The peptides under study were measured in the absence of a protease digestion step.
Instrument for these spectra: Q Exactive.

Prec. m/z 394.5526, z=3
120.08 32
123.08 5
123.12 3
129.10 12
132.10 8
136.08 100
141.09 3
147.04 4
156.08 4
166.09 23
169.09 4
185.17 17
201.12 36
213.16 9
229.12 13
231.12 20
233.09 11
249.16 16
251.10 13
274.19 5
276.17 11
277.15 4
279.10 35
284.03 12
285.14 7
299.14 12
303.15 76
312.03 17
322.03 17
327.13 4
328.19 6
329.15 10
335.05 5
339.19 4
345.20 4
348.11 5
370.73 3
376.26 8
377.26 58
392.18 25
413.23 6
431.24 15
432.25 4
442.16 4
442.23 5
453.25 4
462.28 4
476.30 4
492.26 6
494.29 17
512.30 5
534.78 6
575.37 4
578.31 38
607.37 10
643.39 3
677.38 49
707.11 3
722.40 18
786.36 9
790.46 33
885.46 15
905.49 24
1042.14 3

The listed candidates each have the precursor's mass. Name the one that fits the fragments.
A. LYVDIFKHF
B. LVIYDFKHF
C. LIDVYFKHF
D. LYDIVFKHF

Final answer: D, LYDIVFKHF. Per candidate, the matched b and y ions number 8 for A, 6 for B, 5 for C and 12 for D.

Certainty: 0.99
Annotation: 166.09 (y1 +F) | 303.15 (y2 +H) | 431.24 (y3 +K) | 578.31 (y4 +F) | 677.38 (y5 +V) | 339.19 (y5^2+) | 790.46 (y6 +I) | 905.49 (y7 +D) | 453.25 (y7^2+) | 534.78 (y8^2+ +Y) | 277.15 (b2 +LY) | 392.18 (b3 +D) | 285.14 (y2-18) | 413.23 (y3-18) | 249.16 (a2) | 185.17 (internal IV-28) | 201.12 (internal DI-28) | 213.16 (internal IV) | 229.12 (internal DI) | 251.10 (internal YD-28) | 276.17 (internal FK) | 279.10 (internal YD) | 328.19 (internal DIV) | 512.30 (internal VFKH) | 136.08 (immonium Y)